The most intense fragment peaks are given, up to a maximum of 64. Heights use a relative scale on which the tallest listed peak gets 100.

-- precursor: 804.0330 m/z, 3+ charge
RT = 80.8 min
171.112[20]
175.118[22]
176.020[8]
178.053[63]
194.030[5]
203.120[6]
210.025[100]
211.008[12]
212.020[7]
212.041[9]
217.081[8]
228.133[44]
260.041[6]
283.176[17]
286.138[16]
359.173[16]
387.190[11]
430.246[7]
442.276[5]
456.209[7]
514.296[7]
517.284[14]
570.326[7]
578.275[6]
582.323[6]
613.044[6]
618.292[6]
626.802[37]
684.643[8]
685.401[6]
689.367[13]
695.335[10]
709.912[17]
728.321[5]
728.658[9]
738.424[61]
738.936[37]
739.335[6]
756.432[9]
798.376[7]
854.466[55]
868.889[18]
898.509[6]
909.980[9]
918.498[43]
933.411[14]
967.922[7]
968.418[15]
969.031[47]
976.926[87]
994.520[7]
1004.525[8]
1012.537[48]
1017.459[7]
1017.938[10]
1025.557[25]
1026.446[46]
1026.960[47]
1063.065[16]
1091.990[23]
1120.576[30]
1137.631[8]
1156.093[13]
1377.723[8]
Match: GGLMVSEMESHPPSQGPGDGERR, high
PTMs: none
Precursor mass error: -1.2 ppm
Backbone bonds with an ion: 10 of 22
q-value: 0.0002
Order taken from the database: G1-L3, M8-S10, P13-D19, G20-R22
Identified fragments:
y1: 175.12
y4: 517.28
y11²⁺: 578.28
y12²⁺: 626.80
y13²⁺: 695.34
y16²⁺: 868.89
y17²⁺: 933.41
y18²⁺: 976.93
y20²⁺: 1091.99
y20³⁺: 728.32
b3: 228.13
b4: 359.17
y12-NH3²⁺: 618.29
y18-H2O²⁺: 967.92
y18-NH3²⁺: 968.42
y19-H2O²⁺: 1017.46
y19-NH3²⁺: 1017.94
y20³⁺ M+1: 728.66

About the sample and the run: Species listed for the study: Homo sapiens and Mus musculus. Protease used: trypsin. The mass spectrometer used for acquisition was Q Exactive.